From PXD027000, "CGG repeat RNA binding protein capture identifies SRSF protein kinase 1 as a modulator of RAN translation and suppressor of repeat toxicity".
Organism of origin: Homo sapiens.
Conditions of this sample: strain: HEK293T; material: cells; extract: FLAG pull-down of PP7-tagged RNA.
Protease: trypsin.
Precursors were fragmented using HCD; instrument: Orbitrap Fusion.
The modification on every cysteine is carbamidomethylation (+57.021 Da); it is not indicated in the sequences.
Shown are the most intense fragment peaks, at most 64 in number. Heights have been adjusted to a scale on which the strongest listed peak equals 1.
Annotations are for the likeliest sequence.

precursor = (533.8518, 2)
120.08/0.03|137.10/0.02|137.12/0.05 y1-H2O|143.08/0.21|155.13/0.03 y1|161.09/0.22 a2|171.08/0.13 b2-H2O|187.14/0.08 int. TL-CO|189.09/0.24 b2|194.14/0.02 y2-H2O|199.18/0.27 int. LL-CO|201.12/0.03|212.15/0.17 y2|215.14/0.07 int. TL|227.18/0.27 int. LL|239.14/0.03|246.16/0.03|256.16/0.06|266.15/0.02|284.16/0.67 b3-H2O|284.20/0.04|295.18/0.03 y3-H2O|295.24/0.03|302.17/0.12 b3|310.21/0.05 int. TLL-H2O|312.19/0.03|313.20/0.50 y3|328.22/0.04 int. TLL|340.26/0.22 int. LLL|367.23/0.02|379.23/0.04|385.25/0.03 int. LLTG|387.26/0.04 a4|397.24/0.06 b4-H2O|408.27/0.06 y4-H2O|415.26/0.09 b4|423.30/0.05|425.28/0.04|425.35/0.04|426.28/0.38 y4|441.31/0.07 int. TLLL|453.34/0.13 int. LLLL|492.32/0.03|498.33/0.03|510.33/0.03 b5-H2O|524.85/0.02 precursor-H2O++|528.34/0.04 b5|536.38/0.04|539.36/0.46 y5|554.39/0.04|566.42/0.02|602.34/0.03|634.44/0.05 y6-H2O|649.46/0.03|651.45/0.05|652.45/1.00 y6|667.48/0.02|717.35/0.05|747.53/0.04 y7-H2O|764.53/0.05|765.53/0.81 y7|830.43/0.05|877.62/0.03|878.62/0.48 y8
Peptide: STLLLLLTGK(+8.01) (0.99)
Chemical formula: C43[13C]6H91N9[15N]2O14
Intensity explained: 86%
Bonds covered: 8 of 9
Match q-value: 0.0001